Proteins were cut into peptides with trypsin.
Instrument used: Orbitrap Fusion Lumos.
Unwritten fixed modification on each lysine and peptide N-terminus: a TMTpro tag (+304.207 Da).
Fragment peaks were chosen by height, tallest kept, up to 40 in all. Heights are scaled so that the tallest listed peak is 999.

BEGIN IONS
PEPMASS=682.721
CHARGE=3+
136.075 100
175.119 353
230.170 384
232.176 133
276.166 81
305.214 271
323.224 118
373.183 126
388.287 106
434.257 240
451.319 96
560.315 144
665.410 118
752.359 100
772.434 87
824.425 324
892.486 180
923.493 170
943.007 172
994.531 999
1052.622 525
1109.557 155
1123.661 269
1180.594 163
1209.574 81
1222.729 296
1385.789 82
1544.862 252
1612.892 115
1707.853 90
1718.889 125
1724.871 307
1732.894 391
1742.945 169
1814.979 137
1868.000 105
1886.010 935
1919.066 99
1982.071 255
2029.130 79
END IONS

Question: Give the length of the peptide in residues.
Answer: Its length is 13 residues.

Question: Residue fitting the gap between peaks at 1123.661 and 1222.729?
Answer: Subtraction gives 99.068, which matches the residue mass of valine (V) (99.068).

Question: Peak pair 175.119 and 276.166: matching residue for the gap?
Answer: Subtraction gives 101.047, which matches the residue mass of threonine (T) (101.048).

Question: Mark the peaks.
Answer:
175.119  y1 +R
276.166  y2 +T
560.315  y5 +GLN
824.425  y7 +YT
923.493  y8 +V
994.531  y9 +A
1109.557  y10 +D
1180.594  y11 +A
1612.892  y12 +K
434.257  b1 +E
1052.622  b4 +KAD
1123.661  b5 +A
1222.729  b6 +V
1385.789  b7 +Y
772.434  b9++ +TG
373.183  y3-NH3
136.075  immonium Y
305.214  whole tag

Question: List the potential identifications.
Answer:
#1 EKADAVYTGLNTR | secure, 99%